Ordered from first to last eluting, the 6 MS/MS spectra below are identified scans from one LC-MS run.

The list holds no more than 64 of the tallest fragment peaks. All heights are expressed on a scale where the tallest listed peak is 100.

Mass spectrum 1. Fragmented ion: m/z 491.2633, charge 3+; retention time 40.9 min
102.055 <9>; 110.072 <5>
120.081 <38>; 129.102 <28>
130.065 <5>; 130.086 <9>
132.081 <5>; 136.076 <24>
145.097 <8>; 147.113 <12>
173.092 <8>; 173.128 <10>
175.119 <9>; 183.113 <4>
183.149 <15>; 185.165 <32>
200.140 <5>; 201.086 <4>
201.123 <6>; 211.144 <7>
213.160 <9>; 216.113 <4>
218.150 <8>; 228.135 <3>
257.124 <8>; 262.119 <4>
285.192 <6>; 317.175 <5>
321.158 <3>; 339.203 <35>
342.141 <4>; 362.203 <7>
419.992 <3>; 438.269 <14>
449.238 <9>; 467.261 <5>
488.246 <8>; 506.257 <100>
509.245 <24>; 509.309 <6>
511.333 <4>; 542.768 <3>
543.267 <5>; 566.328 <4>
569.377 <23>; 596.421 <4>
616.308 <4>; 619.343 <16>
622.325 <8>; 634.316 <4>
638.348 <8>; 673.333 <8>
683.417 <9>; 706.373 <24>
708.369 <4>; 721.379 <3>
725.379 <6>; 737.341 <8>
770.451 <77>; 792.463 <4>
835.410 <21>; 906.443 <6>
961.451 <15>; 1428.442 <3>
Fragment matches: 147.113 y1 | 218.150 y2 | 362.203 y4 | 449.238 y5 | 506.257 y6 | 619.343 y7 | 706.373 y8 | 835.410 y9 | 339.203 b4 | 467.261 b5 | 566.328 b6 | 129.102 y1-H2O | 130.086 y1-NH3 | 200.140 y2-H2O | 201.123 y2-NH3 | 173.092 y4-NH3²⁺ | 216.113 y5-H2O²⁺ | 488.246 y6-H2O | 438.269 int(PIQV) | 509.309 int(PIQVA) | 638.348 int(PIQVAE) | 102.055 E immonium
Call: GAPIQVAESIGSGSAK 0.99

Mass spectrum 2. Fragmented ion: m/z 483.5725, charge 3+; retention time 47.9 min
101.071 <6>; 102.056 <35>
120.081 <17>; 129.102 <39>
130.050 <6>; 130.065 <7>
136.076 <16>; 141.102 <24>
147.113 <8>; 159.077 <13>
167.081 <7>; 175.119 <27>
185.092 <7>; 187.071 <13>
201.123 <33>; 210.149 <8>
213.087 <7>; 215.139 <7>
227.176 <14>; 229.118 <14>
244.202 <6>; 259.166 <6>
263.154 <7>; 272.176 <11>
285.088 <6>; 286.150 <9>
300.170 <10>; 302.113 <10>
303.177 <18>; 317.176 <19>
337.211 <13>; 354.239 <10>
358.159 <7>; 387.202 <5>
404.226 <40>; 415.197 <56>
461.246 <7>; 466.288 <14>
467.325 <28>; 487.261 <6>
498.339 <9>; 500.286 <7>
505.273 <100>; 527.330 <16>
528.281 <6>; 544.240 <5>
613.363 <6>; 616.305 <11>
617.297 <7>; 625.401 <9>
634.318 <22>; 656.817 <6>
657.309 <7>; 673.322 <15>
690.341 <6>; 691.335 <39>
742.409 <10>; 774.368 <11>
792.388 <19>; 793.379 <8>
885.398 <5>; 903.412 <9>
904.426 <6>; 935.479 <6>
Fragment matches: 175.119 y1 | 303.177 y2 | 404.226 y3 | 505.273 y4 | 634.318 y5 | 691.335 y6 | 792.388 y7 | 300.170 b2 | 415.197 b3 | 528.281 b4 | 286.150 y2-NH3 | 487.261 y4-H2O | 616.305 y5-H2O | 617.297 y5-NH3 | 673.322 y6-H2O | 774.368 y7-H2O | 903.412 y8-H2O | 272.176 a2 | 387.202 a3 | 500.286 a4 | 159.077 int(TG) | 187.071 int(GE) | 201.123 int(DL-CO) | 229.118 int(DL) | 302.113 int(WD) | 358.159 int(DLE) | 544.240 int(WDLE) | 101.071 Q immonium | 102.056 E immonium
Call: LWDLETGETTQR 0.99

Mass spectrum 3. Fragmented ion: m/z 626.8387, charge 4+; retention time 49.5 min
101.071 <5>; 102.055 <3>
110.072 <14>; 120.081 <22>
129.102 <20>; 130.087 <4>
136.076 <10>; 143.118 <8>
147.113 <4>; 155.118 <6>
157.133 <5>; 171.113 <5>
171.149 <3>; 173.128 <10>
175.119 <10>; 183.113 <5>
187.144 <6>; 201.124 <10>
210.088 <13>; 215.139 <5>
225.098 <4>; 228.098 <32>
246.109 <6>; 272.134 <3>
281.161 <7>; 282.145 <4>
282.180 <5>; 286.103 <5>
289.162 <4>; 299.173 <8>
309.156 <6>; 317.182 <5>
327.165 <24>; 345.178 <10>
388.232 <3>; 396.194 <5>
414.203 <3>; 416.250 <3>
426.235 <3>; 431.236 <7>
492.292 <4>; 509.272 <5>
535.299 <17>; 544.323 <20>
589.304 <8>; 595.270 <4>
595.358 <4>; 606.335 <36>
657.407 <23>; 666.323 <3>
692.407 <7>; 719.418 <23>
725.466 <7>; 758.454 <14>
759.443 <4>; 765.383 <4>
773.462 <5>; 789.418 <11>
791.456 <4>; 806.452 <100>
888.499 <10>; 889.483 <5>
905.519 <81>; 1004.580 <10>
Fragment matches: 175.119 y1 | 431.236 y3 | 544.323 y4 | 657.407 y5 | 758.454 y6 | 171.113 b2 | 666.323 b7 | 765.383 b8 | 719.418 y12-H2O²⁺ | 143.118 a2 | 101.071 Q immonium | 102.055 E immonium | 110.072 H immonium | 120.081 F immonium
Call: GISHAAEVFHNKDLNLTLIQQR 0.90
Another precursor seems to contribute: GSTVVSIAFVRN, charge 2, m/z 625.35; its peaks: 246.109 b3 | 289.162 y2 | 345.178 b4 | 388.232 y3 | 535.299 y4 | 606.335 y5 | 806.452 y7 | 905.519 y8

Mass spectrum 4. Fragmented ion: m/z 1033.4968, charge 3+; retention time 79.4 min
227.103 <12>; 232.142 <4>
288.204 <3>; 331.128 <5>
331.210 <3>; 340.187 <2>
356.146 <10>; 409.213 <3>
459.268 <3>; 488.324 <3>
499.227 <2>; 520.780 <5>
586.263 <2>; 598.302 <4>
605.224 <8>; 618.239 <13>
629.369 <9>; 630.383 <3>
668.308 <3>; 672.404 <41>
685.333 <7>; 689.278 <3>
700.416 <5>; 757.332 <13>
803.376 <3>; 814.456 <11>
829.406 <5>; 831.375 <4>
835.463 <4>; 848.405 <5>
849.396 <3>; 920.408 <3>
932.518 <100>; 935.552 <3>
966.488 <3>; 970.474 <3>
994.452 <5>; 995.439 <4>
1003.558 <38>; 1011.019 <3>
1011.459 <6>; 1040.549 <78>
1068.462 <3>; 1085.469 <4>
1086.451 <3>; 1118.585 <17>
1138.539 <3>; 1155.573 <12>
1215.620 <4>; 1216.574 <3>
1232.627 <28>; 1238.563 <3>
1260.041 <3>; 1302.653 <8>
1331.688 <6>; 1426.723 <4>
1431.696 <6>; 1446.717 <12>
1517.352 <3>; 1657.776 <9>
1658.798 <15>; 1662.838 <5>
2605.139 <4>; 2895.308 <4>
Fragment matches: 288.204 y2 | 488.324 y4 | 672.404 y6 | 835.463 y7 | 932.518 y8 | 1003.558 y9 | 1118.585 y10 | 1232.627 y11 | 1331.688 y12 | 1446.717 y13 | 586.263 b5 | 685.333 b6 | 848.405 b7 | 1011.459 b8 | 1215.620 y11-NH3 | 668.308 b6-NH3 | 831.375 b7-NH3 | 227.103 int(PE) | 331.128 int(SQD) | 340.187 int(PEL) | 499.227 int(PWTN) | 598.302 int(PWTNV)
Call: SPWTNVYYPELSSQDVNDAPYPSSILR 0.99

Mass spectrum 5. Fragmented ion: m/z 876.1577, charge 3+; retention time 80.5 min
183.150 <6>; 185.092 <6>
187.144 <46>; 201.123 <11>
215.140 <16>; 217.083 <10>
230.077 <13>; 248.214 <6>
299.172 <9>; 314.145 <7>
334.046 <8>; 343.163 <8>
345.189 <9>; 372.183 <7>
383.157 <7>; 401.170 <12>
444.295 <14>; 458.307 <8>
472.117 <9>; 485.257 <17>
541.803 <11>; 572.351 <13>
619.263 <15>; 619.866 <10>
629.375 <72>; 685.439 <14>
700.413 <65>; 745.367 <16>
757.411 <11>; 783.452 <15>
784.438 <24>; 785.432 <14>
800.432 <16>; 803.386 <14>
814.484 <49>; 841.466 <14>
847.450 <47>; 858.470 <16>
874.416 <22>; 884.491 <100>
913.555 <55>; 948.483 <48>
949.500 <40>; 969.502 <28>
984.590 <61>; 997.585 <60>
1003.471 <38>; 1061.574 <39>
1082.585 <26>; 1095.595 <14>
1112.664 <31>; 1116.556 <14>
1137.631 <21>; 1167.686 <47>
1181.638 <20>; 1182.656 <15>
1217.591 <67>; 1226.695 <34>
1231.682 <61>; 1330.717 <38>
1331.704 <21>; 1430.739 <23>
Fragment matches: 444.295 y4 | 572.351 y6 | 629.375 y7 | 700.413 y8 | 847.450 y9 | 1061.574 y11 | 1231.682 y13 | 215.140 b2 | 757.411 b7 | 783.452 b15²⁺ | 997.585 y11-CH4SO | 1167.686 y13-CH4SO | 187.144 a2 | 299.172 int(LQG) | 314.145 int(QGQ)
Call: TLPTKESLQGQLVGLLTM(ox)AGGAGLVR 0.90
Another precursor seems to contribute: DNISKEFENVNLNQAVENLGLIR, charge 3, m/z 877.13; its peaks: 230.077 b2 | 343.163 b3 | 458.307 y4 | 685.439 y6 | 814.484 y7 | 913.555 y8 | 984.590 y9 | 1226.695 y11

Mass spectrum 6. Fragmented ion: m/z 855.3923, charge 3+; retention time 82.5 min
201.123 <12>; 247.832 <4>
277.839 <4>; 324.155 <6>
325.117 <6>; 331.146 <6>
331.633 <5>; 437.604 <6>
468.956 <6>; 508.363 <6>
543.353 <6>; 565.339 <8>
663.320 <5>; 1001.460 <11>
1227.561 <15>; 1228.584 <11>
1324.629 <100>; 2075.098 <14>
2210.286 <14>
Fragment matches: 565.339 y5 | 1001.460 y8 | 1227.561 y10 | 1324.629 y11 | 201.123 b2 | 324.155 int(PPE) | 331.146 int(C(cam)GI)
Call: SILYC(cam)GIC(cam)SWPPEFC(cam)EFGITK 0.90

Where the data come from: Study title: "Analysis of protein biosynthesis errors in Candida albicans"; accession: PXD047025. Organism: Candida albicans. Glass-bead lysis, then 12% SDS-PAGE with 8 gel fractions per lane and in-gel tryptic digestion. C18 nanoLC with a 92 min gradient on a Q Exactive, DDA top-10 HCD. Reinjections used exclusion lists of the most abundant peptides. Recorded for this sample: strain: T0; genotype: wild type; material: cells; medium: YPD; time: exponential phase (OD 1.0-1.5). Protease used: trypsin. Which instrument? Q Exactive.